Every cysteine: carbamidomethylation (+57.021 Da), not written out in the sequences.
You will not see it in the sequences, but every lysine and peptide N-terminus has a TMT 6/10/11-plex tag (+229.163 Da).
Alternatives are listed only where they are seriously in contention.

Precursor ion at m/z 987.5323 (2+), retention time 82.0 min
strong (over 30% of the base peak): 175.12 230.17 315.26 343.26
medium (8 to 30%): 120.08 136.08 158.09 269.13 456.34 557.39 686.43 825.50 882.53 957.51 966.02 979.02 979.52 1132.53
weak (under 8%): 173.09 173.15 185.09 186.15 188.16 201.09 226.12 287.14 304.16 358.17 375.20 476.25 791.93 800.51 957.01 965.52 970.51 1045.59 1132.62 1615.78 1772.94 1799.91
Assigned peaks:
ion	m/z
F immonium	120.08
Y immonium	136.08
y1-NH3+	158.09
internal TA	173.09
y1+	175.12
internal AE	201.09
intact tag	230.17
y2-NH3+	287.14
y2+	304.16
a1+	315.26
b1+	343.26
y3-NH3+	358.17
y3+	375.20
b2+	456.34
y4+	476.25
b3+	557.39
b4+	686.43
b5-NH3+	825.50
b6-NH3+	882.53
prec-NH3++	979.02
prec-NH3++ 13C	979.52
b7-NH3+	1045.59
y10+	1132.53
b8-NH3+	1132.62
Peptide call: ILTERGYSFTTTAER (prob. 99%)
PTMs: only the fixed ones
Elemental formula: C84[13C]4H141N22[15N]O28
Precursor error: +4.0 ppm
Share of listed intensity explained: 81%
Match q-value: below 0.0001

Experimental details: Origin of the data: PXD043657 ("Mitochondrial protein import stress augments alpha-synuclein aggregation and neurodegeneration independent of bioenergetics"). Sample organism: Mus musculus. Conditions of this sample: material: spinal cord, Triton X-100 insoluble fraction; extract: 0.5% Triton X-100 insoluble fraction. Digested with trypsin. Which instrument? Orbitrap Fusion Lumos.